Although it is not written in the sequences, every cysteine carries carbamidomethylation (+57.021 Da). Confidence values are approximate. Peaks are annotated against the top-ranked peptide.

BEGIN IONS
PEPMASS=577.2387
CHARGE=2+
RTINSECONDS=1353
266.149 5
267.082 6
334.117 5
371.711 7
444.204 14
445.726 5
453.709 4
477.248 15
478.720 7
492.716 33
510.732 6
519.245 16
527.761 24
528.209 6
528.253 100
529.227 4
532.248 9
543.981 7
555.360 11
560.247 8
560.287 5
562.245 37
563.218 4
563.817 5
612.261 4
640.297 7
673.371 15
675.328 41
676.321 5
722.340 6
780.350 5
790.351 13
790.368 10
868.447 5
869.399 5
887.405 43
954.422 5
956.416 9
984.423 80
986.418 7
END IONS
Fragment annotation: 562.25 y5, 675.33 y6, 790.35 y7, 887.41 y8, 444.20 y8^2, 869.40 y8-18, 956.42 y9-98, 478.72 y9-98^2, 266.15 b3-98, 780.35 b8-98, 528.25 precursor-98^2, 612.26 int. PDLGND
Peptide: VS[Phospho]PDLGNDEK (confidence 99%)
Mods: phosphorylation on S2 | Molecular formula: C44H73N12O22P | Theoretical neutral mass: 1152.4700 Da | Mass error: -6.2 ppm | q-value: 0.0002

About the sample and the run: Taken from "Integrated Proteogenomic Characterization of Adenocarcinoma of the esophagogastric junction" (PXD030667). The sample derives from Homo sapiens. Digested with trypsin. Data were collected on autoflex.